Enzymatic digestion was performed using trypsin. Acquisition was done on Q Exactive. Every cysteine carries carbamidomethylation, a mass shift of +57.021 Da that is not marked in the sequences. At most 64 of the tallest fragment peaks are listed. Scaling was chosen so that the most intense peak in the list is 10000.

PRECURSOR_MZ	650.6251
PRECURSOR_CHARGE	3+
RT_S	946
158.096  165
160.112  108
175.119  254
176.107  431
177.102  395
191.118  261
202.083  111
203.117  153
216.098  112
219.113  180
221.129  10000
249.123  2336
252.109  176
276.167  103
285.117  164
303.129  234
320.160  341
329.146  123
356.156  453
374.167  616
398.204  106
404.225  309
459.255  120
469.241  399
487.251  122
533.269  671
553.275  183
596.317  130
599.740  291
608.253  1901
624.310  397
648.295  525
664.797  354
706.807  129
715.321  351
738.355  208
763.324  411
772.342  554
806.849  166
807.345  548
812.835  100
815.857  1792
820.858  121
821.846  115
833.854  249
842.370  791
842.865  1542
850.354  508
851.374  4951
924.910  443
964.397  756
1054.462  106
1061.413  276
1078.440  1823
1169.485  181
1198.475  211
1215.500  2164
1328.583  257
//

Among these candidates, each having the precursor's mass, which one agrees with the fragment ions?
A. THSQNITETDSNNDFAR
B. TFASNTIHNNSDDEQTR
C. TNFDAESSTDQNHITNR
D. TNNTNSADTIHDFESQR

B - TFASNTIHNNSDDEQTR.

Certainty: 99%
Peak labels:
* 175.119 = y1+
* 191.118 = internal FA-CO
* 202.083 = internal SN
* 216.098 = internal NT
* 219.113 = internal FA
* 221.129 = a2+
* 249.123 = b2+
* 252.109 = internal HN
* 276.167 = y2+
* 285.117 = internal SNT-H2O
* 303.129 = internal SNT
* 320.160 = b3+
* 374.167 = internal ASNT
* 404.225 = y3+
* 533.269 = y4+
* 599.740 = y10-NH3++
* 608.253 = y10++
* 648.295 = y5+
* 664.797 = y11++
* 706.807 = y12-NH3++
* 715.321 = y12++
* 763.324 = y6+
* 772.342 = y13++
* 806.849 = y14-H2O++
* 807.345 = y14-NH3++
* 815.857 = y14++
* 842.370 = y15-H2O++
* 842.865 = y15-NH3++
* 850.354 = y7+
* 851.374 = y15++
* 924.910 = y16++
* 964.397 = y8+
* 1061.413 = y9-NH3+
* 1078.440 = y9+
* 1198.475 = y10-NH3+
* 1215.500 = y10+
* 1328.583 = y11+